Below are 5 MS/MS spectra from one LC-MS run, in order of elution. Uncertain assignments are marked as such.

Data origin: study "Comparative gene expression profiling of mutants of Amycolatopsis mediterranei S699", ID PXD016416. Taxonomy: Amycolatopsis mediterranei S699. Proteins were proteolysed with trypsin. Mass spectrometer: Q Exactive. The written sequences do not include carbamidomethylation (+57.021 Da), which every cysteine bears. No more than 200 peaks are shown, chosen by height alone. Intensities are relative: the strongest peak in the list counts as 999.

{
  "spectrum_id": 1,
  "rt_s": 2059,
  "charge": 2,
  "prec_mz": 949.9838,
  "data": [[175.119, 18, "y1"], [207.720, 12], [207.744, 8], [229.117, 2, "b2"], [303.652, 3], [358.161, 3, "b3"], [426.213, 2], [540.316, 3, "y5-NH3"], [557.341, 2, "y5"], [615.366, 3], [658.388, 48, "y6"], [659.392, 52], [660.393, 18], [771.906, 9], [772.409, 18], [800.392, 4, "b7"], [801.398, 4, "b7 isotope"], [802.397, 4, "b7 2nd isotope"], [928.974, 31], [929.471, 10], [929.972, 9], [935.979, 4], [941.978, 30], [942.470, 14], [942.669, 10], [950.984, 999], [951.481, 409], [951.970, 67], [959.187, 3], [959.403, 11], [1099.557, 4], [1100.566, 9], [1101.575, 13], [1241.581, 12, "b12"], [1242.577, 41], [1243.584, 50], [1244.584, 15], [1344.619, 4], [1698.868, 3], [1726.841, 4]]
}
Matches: {"(ac)-SVETGQRPSAADTPTAIR": "90%"}
Chemical formula: C78H131N25O30
Mass error: +1.9 ppm
Backbone bonds with an ion: 6 of 17
Neutral mass: 1897.953 Da

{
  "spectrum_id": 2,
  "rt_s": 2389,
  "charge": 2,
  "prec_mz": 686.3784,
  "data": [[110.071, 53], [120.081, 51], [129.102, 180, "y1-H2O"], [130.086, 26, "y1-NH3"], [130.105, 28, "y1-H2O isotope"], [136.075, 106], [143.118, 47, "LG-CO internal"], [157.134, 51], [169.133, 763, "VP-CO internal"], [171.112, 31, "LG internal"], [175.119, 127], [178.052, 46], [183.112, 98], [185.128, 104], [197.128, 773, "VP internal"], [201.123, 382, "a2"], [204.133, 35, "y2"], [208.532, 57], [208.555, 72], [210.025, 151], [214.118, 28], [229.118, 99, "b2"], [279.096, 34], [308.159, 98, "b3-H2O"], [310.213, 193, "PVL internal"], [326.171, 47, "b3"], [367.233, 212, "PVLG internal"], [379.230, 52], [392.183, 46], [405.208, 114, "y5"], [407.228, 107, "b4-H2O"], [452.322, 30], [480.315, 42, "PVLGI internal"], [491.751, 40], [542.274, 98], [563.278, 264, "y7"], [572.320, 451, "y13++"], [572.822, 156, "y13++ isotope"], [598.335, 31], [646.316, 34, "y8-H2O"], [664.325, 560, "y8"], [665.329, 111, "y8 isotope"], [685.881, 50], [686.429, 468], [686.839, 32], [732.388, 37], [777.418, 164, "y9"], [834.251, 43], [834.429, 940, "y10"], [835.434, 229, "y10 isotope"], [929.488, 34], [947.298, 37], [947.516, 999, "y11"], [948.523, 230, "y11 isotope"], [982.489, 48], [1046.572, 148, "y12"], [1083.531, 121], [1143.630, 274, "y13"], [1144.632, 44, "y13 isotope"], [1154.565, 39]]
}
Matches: {"EVPVLGITGTGGSGK": "99%"}
Chemical formula: C59H102N16O21
Mass error: +1.2 ppm
Backbone bonds with an ion: 9 of 14
Neutral mass: 1370.742 Da

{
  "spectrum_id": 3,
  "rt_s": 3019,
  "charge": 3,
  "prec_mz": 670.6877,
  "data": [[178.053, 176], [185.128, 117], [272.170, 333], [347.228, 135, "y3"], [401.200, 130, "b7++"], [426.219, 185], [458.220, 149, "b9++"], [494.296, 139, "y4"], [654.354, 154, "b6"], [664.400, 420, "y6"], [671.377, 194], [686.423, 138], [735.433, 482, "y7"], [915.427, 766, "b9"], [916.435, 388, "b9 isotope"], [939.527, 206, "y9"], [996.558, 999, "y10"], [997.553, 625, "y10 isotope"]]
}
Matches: {"ATRPEVM(ox)GGVGGFAGLFSLK": "90%"}
Chemical formula: C90H144N24O26S
Mass error: +0.4 ppm
Backbone bonds with an ion: 9 of 19
Neutral mass: 2009.041 Da

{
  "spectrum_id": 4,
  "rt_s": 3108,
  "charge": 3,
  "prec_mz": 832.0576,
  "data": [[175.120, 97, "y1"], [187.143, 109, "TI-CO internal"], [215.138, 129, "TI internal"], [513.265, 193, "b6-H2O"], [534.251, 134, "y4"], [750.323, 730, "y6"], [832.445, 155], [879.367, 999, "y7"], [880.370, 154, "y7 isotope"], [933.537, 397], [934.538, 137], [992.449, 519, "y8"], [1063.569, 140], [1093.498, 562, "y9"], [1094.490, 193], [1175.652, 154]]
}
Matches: {"GTGTTINWAGEEALTIESETEER": "90%"}
Chemical formula: C104H164N28O43
Mass error: +0.1 ppm
Backbone bonds with an ion: 6 of 22
Neutral mass: 2493.151 Da

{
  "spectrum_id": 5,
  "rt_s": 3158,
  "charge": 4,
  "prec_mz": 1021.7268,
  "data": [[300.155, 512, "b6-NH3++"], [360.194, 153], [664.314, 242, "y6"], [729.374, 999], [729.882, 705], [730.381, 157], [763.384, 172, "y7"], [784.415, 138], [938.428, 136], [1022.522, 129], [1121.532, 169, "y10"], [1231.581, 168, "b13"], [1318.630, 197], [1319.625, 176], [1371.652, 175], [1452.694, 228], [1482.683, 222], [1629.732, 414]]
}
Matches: {"KATVTDGSGAEVDLSELFGSDEPAVDAATEETQVTDETAK": "60%"}
Neutral mass: 4082.878 Da